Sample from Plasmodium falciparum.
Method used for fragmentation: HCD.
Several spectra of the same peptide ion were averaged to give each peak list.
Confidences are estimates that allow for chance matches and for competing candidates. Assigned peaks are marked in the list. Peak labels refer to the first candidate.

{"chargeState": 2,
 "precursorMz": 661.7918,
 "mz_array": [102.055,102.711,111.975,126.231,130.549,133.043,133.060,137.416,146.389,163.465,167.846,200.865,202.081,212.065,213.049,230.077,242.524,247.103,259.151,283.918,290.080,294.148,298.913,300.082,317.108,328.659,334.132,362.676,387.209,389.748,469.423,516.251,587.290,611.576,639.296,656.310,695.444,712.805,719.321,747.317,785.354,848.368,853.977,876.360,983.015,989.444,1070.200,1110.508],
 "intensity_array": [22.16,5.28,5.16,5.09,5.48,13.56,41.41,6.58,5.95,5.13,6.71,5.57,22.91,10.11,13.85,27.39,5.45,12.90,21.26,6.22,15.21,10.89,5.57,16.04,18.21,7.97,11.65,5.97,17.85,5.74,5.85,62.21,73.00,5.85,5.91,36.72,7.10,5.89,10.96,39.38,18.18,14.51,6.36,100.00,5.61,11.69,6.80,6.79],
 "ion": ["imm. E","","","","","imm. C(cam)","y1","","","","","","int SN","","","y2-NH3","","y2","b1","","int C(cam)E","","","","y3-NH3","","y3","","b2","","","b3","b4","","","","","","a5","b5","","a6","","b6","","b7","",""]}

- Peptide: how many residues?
  Residues: 10.

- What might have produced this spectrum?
  (itraq4)-NQEAC(cam)ELSNN
Estimated probability: 99%

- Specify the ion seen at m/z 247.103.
  Ion: y2. m/z: 247.103. Corresponds to the last 2 residues (NN), charge 1+.